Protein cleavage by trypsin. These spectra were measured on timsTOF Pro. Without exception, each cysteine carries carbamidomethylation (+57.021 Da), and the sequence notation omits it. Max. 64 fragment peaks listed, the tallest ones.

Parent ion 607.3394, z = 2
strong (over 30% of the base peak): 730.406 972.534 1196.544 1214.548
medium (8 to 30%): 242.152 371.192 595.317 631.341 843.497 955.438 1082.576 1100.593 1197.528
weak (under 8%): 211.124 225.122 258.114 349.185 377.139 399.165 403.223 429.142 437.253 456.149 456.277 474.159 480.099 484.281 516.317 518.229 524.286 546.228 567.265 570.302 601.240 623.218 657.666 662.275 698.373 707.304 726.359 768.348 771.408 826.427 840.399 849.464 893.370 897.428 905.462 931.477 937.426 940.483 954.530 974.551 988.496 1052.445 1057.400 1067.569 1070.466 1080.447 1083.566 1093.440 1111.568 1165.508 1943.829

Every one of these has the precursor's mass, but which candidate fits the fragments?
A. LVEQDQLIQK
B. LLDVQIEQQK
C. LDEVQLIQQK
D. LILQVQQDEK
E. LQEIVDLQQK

Option E.

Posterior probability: 99%
What each peak is: {"225.122": "b2-NH3", "242.152": "b2", "371.192": "b3", "403.223": "y3", "484.281": "b4", "516.317": "y4", "631.341": "y5", "698.373": "b6", "730.406": "y6", "843.497": "y7", "954.530": "y8-H2O", "972.534": "y8", "1067.569": "b9", "1082.576": "y9-H2O", "1083.566": "y9-NH3", "1100.593": "y9"}